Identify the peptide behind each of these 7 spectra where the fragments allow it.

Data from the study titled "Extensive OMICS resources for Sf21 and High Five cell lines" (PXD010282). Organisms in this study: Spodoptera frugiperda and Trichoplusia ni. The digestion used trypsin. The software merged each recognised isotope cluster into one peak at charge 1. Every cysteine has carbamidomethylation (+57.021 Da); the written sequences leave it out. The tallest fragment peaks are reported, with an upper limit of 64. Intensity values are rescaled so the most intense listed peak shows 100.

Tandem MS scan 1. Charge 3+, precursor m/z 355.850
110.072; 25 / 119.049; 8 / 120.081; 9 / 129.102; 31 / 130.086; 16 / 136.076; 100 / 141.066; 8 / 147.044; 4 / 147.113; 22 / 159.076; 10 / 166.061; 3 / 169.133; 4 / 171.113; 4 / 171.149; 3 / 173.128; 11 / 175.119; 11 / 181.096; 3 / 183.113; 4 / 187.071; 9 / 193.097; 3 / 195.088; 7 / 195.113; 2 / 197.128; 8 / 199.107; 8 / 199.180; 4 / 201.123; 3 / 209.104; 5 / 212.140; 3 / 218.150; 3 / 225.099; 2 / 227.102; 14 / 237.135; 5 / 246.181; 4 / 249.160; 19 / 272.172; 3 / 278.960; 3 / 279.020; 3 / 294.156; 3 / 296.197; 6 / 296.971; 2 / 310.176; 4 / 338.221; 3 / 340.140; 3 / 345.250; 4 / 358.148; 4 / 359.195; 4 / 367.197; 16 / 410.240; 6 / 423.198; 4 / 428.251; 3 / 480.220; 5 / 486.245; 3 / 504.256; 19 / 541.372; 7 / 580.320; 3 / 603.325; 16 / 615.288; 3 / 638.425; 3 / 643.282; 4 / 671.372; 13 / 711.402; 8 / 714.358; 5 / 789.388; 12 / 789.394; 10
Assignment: YIGEVHGYK
Chance of being right: 95%
Matched peaks:
136.076	imm(Y)
129.102	y1-H2O
110.072	imm(H)
147.113	y1
249.160	a2
504.256	y4
130.086	y1-NH3
367.197	y3
603.325	y5
789.388	y7
159.076	internal-GE-CO
187.071	internal-GE
195.088	internal-HG
237.135	internal-VH
714.358	y6-H2O
423.198	internal-GEVH
310.176	y2
358.148	internal-HGY
171.113	internal-IG
294.156	internal-VHG
486.245	y4-H2O

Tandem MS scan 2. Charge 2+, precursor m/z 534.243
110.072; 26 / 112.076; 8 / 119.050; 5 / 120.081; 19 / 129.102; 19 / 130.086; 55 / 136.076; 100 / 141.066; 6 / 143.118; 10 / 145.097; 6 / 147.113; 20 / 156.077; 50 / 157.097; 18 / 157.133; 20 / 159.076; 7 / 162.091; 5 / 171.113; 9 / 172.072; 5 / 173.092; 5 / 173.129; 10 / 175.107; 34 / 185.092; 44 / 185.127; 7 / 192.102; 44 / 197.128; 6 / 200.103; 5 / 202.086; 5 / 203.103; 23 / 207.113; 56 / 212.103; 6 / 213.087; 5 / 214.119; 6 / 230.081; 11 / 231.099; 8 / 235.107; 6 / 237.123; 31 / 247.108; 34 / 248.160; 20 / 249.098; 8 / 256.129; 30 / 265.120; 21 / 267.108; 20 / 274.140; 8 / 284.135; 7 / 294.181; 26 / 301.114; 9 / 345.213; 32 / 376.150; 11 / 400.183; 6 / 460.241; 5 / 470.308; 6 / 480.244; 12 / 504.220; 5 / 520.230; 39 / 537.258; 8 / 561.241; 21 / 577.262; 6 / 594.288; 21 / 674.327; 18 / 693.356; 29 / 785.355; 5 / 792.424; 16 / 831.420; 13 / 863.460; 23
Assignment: no confident match

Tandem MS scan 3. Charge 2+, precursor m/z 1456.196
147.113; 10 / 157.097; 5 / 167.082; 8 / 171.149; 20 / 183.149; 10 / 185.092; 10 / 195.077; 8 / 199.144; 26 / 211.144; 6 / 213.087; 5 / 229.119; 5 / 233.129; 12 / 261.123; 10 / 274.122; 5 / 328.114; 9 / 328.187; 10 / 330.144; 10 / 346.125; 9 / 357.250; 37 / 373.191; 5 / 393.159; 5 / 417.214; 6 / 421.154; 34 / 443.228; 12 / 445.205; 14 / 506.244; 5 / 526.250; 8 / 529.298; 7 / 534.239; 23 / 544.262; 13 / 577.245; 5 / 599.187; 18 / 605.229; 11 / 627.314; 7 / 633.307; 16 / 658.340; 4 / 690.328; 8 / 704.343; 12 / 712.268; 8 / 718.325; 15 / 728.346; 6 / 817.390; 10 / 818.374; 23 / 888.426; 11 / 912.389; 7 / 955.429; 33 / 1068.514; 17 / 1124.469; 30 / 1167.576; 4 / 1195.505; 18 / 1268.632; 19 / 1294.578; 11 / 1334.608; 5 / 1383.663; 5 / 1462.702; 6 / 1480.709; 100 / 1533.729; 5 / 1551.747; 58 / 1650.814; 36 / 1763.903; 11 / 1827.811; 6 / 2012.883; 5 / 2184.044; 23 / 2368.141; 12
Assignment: VVETDPSPYCIVAPDTVIHCEGDPIK
Chance of being right: 99%
Matched peaks:
1480.709	y13
1551.747	y14
357.250	y3
1650.814	y15
421.154	internal-PYC
955.429	y8
199.144	b2
818.374	y7
2184.044	y19
534.239	internal-PYCI
171.149	a2
1268.632	y11
1068.514	y9
633.307	internal-PYCIV
718.325	internal-PSPYCI
445.205	internal-PSPY
544.262	b5
233.129	internal-PY-CO
2368.141	y21
704.343	internal-PYCIVA
1763.903	y16
147.113	y1
261.123	internal-PY
183.149	internal-PI-CO
328.187	b3
817.390	y15-NH3^2
185.092	internal-PS
328.114	internal-ETD-H2O
346.125	internal-ETD
526.250	b5-H2O
167.082	internal-PS-H2O
529.298	y5
1462.702	y13-H2O
211.144	internal-PI
728.346	b7
1383.663	y12
229.119	internal-VE
373.191	internal-CIV
213.087	internal-DP
274.122	internal-CI
1533.729	y14-H2O
157.097	internal-PS-CO
1167.576	y10
658.340	y6

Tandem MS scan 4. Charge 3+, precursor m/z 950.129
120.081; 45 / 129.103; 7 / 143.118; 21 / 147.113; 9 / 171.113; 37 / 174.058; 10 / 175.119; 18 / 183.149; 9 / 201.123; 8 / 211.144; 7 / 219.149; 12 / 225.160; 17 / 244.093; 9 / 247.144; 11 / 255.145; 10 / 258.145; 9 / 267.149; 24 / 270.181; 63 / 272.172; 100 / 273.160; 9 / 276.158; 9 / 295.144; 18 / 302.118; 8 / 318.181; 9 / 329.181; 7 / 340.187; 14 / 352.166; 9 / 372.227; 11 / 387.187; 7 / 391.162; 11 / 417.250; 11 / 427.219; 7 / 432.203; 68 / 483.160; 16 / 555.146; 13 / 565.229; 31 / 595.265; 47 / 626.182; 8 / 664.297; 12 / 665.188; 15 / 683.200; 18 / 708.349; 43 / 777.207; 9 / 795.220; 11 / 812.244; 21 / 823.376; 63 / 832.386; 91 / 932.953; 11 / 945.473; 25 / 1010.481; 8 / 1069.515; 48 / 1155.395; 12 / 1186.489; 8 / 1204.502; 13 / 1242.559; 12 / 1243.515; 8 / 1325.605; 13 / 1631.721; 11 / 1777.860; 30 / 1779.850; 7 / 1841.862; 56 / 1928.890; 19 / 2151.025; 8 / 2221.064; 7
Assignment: GLVFFAGDISPIEIM(ox)CHLPAVCEEK
Chance of being right: 50%
Alternative assignments: GIVFFAGDISPIEIM(ox)CHLPAVCEEK (confidence 50%)
The sequence fits with Ile and with Leu.
Matched peaks, taking the likeliest candidate:
832.386	y7
270.181	b3
1841.862	y15
120.081	imm(F)
171.113	b2
565.229	y4
1777.860	y15-CH4SO
945.473	y8
143.118	a2
1928.890	y16
340.187	internal-PIE
1325.605	y11-CH4SO
1242.559	y10
664.297	y5
1631.721	y13
391.162	internal-FAGD
417.250	b4
244.093	internal-AGD
258.145	y2-H2O
276.158	y2
147.113	y1
129.103	y1-H2O
427.219	internal-SPIE
387.187	y3-H2O
2221.064	y20-CH4SO

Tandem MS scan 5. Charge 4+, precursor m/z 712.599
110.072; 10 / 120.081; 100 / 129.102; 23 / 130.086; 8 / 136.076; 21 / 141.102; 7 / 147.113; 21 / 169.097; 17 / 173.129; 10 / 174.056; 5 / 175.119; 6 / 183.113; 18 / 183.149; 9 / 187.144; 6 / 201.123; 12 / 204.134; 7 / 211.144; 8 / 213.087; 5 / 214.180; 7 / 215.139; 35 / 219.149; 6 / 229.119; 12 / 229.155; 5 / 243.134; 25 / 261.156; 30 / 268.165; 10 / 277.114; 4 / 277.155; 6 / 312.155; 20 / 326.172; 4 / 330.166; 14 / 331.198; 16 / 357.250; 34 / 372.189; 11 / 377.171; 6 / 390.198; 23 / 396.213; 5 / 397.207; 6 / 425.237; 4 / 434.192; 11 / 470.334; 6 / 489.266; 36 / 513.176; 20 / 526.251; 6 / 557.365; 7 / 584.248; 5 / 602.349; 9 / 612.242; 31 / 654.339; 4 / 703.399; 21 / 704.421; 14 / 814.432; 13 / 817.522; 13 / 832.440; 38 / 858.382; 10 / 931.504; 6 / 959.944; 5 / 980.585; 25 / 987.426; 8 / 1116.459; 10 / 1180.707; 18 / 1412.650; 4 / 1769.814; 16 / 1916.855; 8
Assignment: DMEHVVFEEKPAVEEFVETIVEGGK
Chance of being right: 99%
Matched peaks:
120.081	imm(F)
832.440	y8
489.266	y5
215.139	internal-TI
612.242	b5
261.156	y3
129.102	y1-H2O
390.198	y4
147.113	y1
703.399	y7
513.176	b4
312.155	internal-VET-H2O
169.097	internal-PA
1769.814	b15
330.166	internal-VET
814.432	y8-H2O
201.123	internal-VE-CO
229.119	internal-VE
372.189	y4-H2O
858.382	b7
110.072	imm(H)
268.165	internal-PAV
1116.459	b9
602.349	y6
987.426	b8
130.086	y1-NH3
1916.855	b16
204.134	y2
141.102	internal-PA-CO
397.207	internal-PAVE
931.504	y9
526.251	internal-PAVEE
187.144	internal-TI-CO
584.248	a5
1412.650	b12

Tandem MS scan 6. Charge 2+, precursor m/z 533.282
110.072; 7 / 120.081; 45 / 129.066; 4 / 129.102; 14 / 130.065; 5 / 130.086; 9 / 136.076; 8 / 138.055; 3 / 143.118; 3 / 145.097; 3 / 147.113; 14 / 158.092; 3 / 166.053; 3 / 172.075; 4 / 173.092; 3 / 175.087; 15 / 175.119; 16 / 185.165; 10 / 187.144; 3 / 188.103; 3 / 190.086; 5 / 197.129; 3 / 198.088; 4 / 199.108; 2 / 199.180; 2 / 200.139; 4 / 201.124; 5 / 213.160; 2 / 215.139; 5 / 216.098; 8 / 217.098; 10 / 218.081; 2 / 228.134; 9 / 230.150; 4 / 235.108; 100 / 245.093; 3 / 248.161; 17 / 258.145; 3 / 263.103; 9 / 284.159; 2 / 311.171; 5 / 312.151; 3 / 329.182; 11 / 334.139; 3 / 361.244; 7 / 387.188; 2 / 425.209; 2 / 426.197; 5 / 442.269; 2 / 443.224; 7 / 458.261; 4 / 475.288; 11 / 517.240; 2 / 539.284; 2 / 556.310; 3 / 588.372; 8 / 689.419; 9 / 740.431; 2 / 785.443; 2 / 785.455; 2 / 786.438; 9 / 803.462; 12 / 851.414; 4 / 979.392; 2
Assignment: DFNTLNLTK
Chance of being right: 99%
Matched peaks:
235.108	a2
120.081	imm(F)
248.161	y2
129.102	y1-H2O
147.113	y1
803.462	y7
329.182	internal-NTL
475.288	y4
228.134	internal-LN
689.419	y6
263.103	b2
130.086	y1-NH3
786.438	y7-NH3
588.372	y5
216.098	internal-NT
361.244	y3
443.224	internal-NTLN
215.139	internal-TL
311.171	internal-NTL-H2O
200.139	internal-LN-CO
458.261	y4-NH3
230.150	y2-H2O
198.088	internal-NT-H2O
187.144	internal-TL-CO
188.103	internal-NT-CO
197.129	internal-TL-H2O
245.093	b2-H2O
785.455	y7-H2O
442.269	internal-TLNL

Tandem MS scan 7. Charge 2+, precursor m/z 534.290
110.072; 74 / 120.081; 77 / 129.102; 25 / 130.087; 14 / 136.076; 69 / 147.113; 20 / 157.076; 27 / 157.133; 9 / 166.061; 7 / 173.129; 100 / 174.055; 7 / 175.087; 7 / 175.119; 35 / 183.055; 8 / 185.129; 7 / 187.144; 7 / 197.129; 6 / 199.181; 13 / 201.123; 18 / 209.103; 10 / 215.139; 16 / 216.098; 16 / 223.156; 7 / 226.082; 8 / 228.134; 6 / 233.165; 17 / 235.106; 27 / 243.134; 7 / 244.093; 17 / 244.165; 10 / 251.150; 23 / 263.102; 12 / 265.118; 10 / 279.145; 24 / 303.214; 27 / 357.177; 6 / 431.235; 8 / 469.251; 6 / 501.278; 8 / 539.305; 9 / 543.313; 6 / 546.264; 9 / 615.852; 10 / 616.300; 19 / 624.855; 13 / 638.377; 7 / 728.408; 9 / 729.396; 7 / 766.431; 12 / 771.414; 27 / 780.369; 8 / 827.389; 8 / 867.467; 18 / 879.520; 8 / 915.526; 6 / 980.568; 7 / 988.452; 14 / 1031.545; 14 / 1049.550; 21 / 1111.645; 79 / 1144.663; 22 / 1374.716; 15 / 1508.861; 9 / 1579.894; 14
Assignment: unknown